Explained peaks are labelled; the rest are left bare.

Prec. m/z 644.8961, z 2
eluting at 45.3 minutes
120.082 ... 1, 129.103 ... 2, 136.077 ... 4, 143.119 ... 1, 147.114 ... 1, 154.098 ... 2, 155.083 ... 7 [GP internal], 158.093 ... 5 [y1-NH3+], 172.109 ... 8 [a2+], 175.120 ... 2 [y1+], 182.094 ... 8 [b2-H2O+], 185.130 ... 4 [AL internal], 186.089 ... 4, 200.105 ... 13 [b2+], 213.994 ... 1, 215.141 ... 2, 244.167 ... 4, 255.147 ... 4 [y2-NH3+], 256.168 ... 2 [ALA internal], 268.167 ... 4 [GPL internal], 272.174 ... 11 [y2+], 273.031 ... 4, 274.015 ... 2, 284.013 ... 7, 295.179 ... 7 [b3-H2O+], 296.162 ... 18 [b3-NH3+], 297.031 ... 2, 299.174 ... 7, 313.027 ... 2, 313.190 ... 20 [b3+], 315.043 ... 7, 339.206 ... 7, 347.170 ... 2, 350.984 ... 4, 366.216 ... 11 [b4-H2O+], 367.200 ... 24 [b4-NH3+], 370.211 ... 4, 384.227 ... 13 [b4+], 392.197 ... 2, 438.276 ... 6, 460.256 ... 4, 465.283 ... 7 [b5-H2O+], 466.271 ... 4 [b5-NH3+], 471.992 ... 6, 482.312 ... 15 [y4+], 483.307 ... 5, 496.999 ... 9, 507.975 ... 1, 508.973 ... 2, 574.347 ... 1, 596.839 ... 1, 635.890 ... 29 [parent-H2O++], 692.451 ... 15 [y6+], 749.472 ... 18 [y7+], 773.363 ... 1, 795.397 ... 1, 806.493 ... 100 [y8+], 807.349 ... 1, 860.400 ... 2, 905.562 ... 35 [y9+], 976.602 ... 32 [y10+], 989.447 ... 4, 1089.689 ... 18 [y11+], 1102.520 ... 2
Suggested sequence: QALAVGGPLPLPR
Est. probability: 0.99
Mods: none
Elemental formula: C59H101N17O15
Mass error: +8.8 ppm
Species: Homo sapiens
Observed mass: 1287.778 Da

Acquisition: The sample is from Homo sapiens. Fragmented by HCD.